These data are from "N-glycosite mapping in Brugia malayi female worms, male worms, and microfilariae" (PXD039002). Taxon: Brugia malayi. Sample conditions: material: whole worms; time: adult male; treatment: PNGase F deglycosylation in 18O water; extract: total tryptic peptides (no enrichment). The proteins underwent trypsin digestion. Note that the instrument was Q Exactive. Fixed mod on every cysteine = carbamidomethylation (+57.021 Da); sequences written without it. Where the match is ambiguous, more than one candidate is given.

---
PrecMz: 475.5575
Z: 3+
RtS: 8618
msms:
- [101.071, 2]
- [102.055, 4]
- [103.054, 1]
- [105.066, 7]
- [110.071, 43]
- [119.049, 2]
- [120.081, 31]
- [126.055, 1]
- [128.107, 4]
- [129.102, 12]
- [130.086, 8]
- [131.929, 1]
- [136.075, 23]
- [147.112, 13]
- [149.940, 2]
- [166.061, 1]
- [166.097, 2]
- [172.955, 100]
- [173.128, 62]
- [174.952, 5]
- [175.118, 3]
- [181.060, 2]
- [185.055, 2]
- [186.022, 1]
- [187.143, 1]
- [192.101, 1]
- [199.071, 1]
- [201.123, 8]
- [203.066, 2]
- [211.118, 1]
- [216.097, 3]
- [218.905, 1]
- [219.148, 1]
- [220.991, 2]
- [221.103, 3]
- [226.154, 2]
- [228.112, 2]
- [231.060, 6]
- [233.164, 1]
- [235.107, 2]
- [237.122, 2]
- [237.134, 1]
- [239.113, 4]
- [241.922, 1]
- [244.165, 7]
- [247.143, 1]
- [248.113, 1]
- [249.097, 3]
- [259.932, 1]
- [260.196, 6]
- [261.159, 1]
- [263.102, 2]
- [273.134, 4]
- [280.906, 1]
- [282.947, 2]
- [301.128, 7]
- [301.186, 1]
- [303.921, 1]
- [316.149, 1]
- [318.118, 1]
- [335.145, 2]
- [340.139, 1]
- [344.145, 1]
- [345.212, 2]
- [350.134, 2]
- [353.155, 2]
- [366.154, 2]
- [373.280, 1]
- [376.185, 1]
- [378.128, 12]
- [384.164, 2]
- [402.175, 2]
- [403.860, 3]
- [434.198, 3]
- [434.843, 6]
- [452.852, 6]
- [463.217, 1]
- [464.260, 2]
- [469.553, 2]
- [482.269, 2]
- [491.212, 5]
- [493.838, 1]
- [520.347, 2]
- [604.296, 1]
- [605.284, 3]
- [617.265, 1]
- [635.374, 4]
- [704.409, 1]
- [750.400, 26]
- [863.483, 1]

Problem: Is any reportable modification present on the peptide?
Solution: Nope.

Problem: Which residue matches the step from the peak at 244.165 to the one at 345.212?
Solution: The step is 101.047; threonine (T) has residue mass 101.048 and matches it.

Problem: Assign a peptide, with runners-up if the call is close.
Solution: SQHYTYYHTPK
Confidence: secure
Other contenders: none found

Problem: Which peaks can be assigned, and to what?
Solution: 101.071 (imm. Q), 110.071 (imm. H), 129.102 (y1-H2O), 130.086 (y1-NH3), 136.075 (imm. Y), 147.112 (y1), 199.071 (b2-NH3), 216.097 (b2), 226.154 (y2-H2O), 244.165 (y2), 335.145 (b3-H2O), 345.212 (y3), 353.155 (b3), 384.164 (int(HYT-H2O)), 402.175 (int(HYT)), 403.860 (y9+++), 464.260 (y4-H2O), 469.553 (precursor-H2O+++), 482.269 (y4), 605.284 (y9++), 617.265 (b5)